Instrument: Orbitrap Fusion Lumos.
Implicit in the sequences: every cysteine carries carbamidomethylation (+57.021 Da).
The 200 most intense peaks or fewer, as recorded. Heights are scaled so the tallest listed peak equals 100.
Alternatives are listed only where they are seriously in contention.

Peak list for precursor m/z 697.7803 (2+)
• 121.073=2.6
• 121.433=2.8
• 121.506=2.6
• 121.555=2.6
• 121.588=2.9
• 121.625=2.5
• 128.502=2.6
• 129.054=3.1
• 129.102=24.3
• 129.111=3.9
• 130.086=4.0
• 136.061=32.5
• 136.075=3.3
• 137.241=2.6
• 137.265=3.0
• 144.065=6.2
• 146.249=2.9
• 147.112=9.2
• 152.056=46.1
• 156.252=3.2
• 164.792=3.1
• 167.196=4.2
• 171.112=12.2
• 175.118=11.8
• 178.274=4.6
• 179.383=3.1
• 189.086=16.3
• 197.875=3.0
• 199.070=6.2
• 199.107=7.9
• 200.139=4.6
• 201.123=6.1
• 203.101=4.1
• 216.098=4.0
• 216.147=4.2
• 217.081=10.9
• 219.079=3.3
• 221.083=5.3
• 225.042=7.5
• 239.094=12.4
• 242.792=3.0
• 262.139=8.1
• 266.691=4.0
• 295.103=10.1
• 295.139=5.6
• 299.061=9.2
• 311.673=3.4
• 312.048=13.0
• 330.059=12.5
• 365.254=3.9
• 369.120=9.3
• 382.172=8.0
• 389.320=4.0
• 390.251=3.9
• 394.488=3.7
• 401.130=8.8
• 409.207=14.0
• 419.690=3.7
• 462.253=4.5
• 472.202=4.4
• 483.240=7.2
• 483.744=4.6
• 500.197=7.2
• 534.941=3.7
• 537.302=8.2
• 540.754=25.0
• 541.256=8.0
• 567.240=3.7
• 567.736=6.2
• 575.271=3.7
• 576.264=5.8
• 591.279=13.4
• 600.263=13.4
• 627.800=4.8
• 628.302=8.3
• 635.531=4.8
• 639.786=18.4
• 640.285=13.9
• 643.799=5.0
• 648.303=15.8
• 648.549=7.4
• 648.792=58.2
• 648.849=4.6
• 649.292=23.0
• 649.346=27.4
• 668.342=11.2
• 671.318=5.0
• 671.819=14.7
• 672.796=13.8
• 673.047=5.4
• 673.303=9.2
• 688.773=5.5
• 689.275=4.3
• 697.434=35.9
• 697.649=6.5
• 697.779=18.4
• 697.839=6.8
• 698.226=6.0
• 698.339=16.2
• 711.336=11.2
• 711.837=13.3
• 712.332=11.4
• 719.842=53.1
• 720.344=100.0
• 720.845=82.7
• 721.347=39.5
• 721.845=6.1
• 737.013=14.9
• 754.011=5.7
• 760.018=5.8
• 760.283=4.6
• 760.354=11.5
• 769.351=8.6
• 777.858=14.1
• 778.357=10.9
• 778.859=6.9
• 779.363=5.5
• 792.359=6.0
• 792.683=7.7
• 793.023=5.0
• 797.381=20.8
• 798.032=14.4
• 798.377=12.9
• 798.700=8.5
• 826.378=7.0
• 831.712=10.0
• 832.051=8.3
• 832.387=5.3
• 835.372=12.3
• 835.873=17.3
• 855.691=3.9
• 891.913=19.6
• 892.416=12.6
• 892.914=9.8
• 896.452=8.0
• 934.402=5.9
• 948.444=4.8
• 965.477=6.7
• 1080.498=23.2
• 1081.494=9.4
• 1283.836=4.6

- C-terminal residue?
  Lysine (K).

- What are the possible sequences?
  DTDS[Phospho]VEMKFDK (0.99)

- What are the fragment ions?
  y(1)-H2O = 129.102, y(1)-NH3 = 130.086, y(1) = 147.112, a(2) = 189.086, b(2)-H2O = 199.070, b(2) = 217.081, y(2) = 262.139, b(4)-H3PO4 = 401.130, y(3) = 409.207, y(8)-H3PO4^2+ = 483.240, y(8)-H3PO4^2+ isotope = 483.744, b(5)-H3PO4 = 500.197, y(4) = 537.302, y(9)-H3PO4^2+ = 540.754, y(9)-H3PO4^2+ isotope = 541.256, y(10)-H3PO4^2+ = 591.279, precursor-H3PO4^2+ = 648.792, precursor-H3PO4^2+ isotope = 649.292, y(5) = 668.342, precursor-H2O^2+ = 688.773, precursor-H2O^2+ isotope = 689.275, precursor^2+ = 697.779, b(7)-H3PO4 = 760.283, y(6) = 797.381, y(6) isotope = 798.377, y(7) = 896.452, y(8)-H3PO4 = 965.477, y(9)-H3PO4 = 1080.498, y(9)-H3PO4 isotope = 1081.494

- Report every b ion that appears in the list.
  b2.

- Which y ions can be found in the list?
  y1, y2, y3, y4, y5, y6 and y7.

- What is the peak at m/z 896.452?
  m/z 896.452 is due to y(7), that is, the last 7 residues (VEMKFDK), charge 1+.

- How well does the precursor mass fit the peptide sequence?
  Calculation gives m/z 697.7809, hence an error of -0.9 ppm.